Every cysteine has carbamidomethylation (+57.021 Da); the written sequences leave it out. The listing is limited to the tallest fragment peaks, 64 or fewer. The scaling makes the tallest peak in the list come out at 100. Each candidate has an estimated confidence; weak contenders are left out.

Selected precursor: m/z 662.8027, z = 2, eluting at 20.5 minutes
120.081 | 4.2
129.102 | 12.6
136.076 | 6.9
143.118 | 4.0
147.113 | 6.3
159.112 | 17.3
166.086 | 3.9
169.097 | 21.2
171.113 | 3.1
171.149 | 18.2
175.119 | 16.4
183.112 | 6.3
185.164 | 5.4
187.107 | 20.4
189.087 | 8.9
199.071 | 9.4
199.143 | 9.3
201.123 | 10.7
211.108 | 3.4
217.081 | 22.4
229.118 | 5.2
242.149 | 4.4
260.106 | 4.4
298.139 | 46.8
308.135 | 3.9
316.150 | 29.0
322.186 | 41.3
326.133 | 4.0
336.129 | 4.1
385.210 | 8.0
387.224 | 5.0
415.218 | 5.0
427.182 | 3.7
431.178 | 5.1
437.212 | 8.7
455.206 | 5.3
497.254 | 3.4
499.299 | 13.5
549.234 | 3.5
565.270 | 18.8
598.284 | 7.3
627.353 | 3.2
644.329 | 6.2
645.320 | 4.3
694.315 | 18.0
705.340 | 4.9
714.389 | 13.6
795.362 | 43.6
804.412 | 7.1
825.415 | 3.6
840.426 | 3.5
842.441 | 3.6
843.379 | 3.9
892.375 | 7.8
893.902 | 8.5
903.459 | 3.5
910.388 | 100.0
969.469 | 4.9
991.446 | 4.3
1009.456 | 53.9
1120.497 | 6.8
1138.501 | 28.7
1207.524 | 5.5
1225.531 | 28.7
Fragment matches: 120.081 is imm(F), 159.112 is a2, 169.097 is b2-H2O, 175.119 is y1, 187.107 is b2, 189.087 is int. SE-CO, 199.071 is int. SE-H2O, 201.123 is int. EV-CO, 211.108 is int. EV-H2O, 217.081 is int. SE, 229.118 is int. EV, 298.139 is b3-H2O, 316.150 is b3, 322.186 is y2, 387.224 is a4, 415.218 is b4, 431.178 is int. SEVD, 437.212 is y3, 565.270 is y4, 694.315 is y5, 795.362 is y6, 892.375 is y7-H2O, 910.388 is y7, 991.446 is y8-H2O, 1009.456 is y8, 1120.497 is y9-H2O, 1138.501 is y9, 1207.524 is y10-H2O, 1225.531 is y10
ID: VSEVDTEQDFR - 0.99
Calculated monoisotopic mass: 1323.5943 Da | Mass error: -2.6 ppm | Bond coverage: 10 of 10 | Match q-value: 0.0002 | Observed mass: 1323.591 Da
Probable second peptide in the scan: AVALETLEGHQR (2+), giving 171.113 is b2, 242.149 is b3, 497.254 is y4, 840.426 is y7, 969.469 is y8

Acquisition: Enzyme: trypsin. Ion dissociation was performed by HCD.